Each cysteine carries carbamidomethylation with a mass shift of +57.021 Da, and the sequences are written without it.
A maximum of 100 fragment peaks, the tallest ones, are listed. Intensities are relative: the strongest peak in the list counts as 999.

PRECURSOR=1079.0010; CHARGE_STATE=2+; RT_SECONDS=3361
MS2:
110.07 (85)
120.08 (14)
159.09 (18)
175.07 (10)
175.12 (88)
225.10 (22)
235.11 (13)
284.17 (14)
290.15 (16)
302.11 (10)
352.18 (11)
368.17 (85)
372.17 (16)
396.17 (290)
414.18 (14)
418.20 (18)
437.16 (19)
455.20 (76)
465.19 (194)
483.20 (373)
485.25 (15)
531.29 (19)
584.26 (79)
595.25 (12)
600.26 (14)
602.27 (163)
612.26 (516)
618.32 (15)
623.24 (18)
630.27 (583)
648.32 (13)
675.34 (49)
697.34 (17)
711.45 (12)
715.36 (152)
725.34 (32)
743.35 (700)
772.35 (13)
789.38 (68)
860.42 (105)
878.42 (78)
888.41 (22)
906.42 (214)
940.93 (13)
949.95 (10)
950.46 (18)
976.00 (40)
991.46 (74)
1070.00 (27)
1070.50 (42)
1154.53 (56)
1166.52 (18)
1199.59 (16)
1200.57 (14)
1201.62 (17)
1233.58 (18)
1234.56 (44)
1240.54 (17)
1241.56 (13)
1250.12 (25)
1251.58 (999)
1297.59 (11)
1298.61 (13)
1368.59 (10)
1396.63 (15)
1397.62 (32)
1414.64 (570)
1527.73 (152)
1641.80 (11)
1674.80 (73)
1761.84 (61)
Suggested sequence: (pyro)-QFHSFIYPYMANGSLQDR, probability 99%
Modified residues: cyclisation to pyroglutamate on the N-terminus
Chemical formula: C99H137N25O28S
Calculated mass: 2155.9786 Da
Precursor error: +4.1 ppm
Backbone bonds with an ion: 16 of 17
Protein match: Interleukin-1 receptor-associated kinase-like 2 (IRAK2, O43187)
Residues: 280-297
Neutral mass: 2155.987 Da
Assigned peaks:
110.07	H immonium
120.08	F immonium
175.12	y1
225.10	internal HS
235.11	internal SF
290.15	y2
368.17	a3
372.17	internal FHS
396.17	b3
418.20	y3
455.20	a4
465.19	b4-H2O
483.20	b4
485.25	internal HSFI
531.29	y4
602.27	a5
612.26	b5-H2O
618.32	y5
630.27	b5
675.34	y6
715.36	a6
725.34	b6-H2O
743.35	b6
772.35	y7-NH3
789.38	y7
860.42	y8
878.42	a7
888.41	b7-H2O
906.42	b7
940.93	y16-H2O(2+)
949.95	y16(2+)
950.46	y16(2+)+i
991.46	y9
1070.00	precursor-H2O(2+)
1070.50	precursor-H2O(2+)+i
1154.53	y10
1166.52	b9
1233.58	y11-H2O
1234.56	y11-NH3
1251.58	y11
1396.63	y12-H2O
1397.62	y12-NH3
1414.64	y12
1527.73	y13
1674.80	y14
1761.84	y15

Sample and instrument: This one is from Homo sapiens. Proteins were proteolysed with trypsin. Tandem mass spectra were obtained by HCD.